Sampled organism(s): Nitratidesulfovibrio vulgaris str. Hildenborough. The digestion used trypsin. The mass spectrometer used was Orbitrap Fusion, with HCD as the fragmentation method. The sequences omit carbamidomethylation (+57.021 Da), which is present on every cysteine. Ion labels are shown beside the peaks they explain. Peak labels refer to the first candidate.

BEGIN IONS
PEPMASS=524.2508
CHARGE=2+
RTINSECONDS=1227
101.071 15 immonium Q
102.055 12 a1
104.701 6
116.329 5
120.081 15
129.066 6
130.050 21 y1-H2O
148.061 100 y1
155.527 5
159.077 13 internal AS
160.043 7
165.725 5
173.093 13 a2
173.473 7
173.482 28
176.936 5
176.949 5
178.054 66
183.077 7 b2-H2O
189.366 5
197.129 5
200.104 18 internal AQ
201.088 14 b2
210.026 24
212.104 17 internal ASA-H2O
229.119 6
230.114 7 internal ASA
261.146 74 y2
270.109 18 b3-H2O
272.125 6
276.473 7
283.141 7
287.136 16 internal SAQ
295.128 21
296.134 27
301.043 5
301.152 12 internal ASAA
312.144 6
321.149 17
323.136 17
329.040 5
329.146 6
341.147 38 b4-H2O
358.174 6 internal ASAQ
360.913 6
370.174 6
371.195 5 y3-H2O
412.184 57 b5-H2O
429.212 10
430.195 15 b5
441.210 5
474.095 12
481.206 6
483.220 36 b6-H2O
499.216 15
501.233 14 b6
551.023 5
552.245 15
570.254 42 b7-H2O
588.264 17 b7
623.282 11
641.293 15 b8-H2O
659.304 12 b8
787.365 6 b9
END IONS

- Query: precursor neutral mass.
  1046.487 Da = 2 × (m/z − 1.00728).

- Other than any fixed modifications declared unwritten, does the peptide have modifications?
  Negative.

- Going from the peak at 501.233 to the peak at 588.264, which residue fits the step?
  The gap equals 87.031 and corresponds to serine (S), which has a residue mass of 87.032.

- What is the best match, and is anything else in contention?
    EASAAASAQLE (confident)

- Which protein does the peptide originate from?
  Ferrous iron transport protein B (feoB, Q728N2), residues 226 to 236.